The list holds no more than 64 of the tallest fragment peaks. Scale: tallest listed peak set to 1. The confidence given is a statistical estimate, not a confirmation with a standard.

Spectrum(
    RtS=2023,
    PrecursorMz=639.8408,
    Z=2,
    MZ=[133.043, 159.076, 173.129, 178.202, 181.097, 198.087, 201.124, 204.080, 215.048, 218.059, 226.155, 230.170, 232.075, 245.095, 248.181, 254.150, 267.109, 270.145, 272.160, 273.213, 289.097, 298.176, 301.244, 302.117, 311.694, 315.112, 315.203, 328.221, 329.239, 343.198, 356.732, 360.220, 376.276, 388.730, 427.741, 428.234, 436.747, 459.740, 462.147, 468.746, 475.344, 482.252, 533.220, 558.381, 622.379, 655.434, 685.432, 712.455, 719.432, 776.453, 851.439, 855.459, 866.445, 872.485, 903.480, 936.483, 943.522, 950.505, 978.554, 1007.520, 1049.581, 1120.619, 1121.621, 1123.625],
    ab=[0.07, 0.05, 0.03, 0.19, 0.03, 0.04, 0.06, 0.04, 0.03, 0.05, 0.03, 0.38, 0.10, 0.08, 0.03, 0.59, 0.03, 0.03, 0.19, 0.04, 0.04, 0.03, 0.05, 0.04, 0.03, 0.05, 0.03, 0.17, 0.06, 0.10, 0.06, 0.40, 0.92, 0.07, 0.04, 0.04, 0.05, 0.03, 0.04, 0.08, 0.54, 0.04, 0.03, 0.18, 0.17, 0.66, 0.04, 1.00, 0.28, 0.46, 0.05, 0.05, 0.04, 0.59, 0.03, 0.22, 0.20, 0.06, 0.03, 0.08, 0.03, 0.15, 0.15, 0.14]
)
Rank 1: ASLAC[+57.0215]GPM[+15.9949]VK[+229.1629] (confident)
Elemental formula: C51[13C]4H96N13[15N]O16S2; Calculated monoisotopic mass: 1277.6675 Da; Matched intensity: 78%; Cleavages seen: 8 of 9; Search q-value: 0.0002; Measured neutral mass: 1277.667 Da
Peak labels:
376.28,y1
475.34,y2
622.38,y3
719.43,y4
776.45,y5
388.73,y5^2
936.48,y6
468.75,y6^2
1007.52,y7
159.08,b2
272.16,b3
343.20,b4
558.38,y3-CH4SO
655.43,y4-CH4SO
712.46,y5-CH4SO
356.73,y5-CH4SO^2
872.49,y6-CH4SO
436.75,y6-CH4SO^2
943.52,y7-CH4SO
254.15,b3-H2O
315.20,a4
173.13,internal-SL-CO
201.12,internal-SL
204.08,internal-AC[+57.0215]-CO
218.06,internal-C[+57.0215]G
232.08,internal-AC[+57.0215]
245.10,internal-PM[+15.9949]
289.10,internal-AC[+57.0215]G
302.12,internal-GPM[+15.9949]
315.11,internal-C[+57.0215]GP
462.15,internal-C[+57.0215]GPM[+15.9949]
133.04,imm C(cam)
230.17,tag ion

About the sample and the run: Sampled organism(s): Mus musculus. Liver lysed in 8 M urea/TEAB, digested with LysC and trypsin, TMT 10-plex labelled, basic pH reverse-phase fractionation into 24 fractions, each run 2 h on Easy nLC 1200 with Orbitrap Fusion Lumos, HCD MS2. Experimental condition: run type: fraction series; material: liver; genotype: Hlcs floxed; time: 24 h fasted; tmt mix: eGFP-injected control and iCre-injected Hlcs liver knockout; fraction: 19. Digestion enzyme: trypsin. Instrument = Orbitrap Fusion Lumos; fragmentation = HCD.